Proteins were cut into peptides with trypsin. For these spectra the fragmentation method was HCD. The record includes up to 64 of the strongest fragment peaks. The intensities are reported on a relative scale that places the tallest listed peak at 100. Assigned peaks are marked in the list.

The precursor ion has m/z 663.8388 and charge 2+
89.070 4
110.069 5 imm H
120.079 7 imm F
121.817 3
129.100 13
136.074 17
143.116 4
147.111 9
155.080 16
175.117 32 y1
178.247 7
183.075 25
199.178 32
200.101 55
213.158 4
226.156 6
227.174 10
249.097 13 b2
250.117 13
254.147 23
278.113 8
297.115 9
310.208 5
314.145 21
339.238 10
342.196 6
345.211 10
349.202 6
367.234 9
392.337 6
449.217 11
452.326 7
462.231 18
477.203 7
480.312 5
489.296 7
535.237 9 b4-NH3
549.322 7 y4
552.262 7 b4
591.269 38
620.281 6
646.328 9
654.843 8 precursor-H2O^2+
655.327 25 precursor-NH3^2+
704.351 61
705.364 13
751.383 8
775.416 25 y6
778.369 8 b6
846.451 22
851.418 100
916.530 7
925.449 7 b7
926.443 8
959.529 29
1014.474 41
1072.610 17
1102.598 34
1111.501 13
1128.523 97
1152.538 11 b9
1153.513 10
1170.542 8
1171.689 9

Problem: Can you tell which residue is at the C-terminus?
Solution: Arginine, i.e. R.

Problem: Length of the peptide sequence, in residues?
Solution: 10 amino acid residues.

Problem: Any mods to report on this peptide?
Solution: Yes, the peptide bears cyclisation to pyroglutamate on the N-terminus.

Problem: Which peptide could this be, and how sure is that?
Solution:
#1 [-17.0265]-QHFRPEFLNR, 0.98

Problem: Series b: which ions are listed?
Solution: b2, b4, b6, b7 and b9.